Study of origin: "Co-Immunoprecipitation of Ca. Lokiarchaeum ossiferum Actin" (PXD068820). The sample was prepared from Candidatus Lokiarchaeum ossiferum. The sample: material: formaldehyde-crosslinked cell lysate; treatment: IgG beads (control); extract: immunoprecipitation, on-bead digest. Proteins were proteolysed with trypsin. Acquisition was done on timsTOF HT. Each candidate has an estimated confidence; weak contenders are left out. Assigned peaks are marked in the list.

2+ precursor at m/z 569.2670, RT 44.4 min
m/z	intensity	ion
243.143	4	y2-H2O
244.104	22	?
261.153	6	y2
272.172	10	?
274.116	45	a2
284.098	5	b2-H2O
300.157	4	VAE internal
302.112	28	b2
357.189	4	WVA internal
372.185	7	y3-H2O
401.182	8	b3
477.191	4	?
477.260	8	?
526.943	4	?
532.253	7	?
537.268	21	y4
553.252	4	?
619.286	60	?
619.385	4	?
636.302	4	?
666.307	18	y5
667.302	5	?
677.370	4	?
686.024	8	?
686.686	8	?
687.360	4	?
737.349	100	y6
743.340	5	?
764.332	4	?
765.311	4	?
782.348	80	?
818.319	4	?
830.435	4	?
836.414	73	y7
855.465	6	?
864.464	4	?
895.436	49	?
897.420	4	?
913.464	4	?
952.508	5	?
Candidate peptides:
1) DWVAEFENK 99%
Share of listed intensity explained: 50%
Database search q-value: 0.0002
Protein match: Myo-inositol-1-phosphate synthase GAPDH-like domain-containing protein (NEF87_002820, A0ABY6HSZ8)
Protein positions: 210-218
Species: Candidatus Lokiarchaeum